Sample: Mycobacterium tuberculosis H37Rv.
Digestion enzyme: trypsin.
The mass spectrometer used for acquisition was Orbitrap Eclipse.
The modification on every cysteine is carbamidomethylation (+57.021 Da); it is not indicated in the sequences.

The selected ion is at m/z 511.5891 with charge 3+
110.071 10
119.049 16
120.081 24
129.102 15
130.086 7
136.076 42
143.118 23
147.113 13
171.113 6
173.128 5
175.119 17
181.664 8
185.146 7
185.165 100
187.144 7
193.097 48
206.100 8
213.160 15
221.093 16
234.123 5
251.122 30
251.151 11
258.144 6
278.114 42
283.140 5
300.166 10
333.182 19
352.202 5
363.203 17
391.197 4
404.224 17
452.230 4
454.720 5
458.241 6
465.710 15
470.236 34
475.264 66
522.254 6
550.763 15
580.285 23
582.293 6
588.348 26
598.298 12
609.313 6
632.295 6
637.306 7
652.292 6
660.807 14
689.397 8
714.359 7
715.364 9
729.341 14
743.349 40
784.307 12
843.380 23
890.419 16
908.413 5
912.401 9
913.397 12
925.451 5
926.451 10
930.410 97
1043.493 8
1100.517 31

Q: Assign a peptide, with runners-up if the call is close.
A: LVGYGISNMQHGEK (almost certain)

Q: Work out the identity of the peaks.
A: {"a2": 185.165, "y8": 930.410, "internal GY-CO": 193.097, "immonium Y": 136.076, "internal GYG": 278.114, "y4": 470.236, "y10": 1100.517, "y5-H2O": 580.285, "internal GI-CO": 143.118, "y7": 843.380, "y3": 333.182, "internal GY": 221.093, "y1-H2O": 129.102, "b2": 213.160, "y8²⁺": 465.710, "y10²⁺": 550.763, "y12²⁺": 660.807, "y6": 729.341, "y1": 147.113, "y8-NH3": 913.397, "y5": 598.298, "immonium H": 110.071, "y8-H2O": 912.401, "y9": 1043.493, "y1-NH3": 130.086, "y11²⁺": 632.295, "y9²⁺": 522.254, "internal GI": 171.113, "y2-H2O": 258.144, "y12-NH3²⁺": 652.292, "y4-H2O": 452.230, "internal GYGI": 391.197}

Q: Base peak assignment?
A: m/z 185.165 is due to a2, that is, the first 2 residues (LV), charge 1+, minus CO.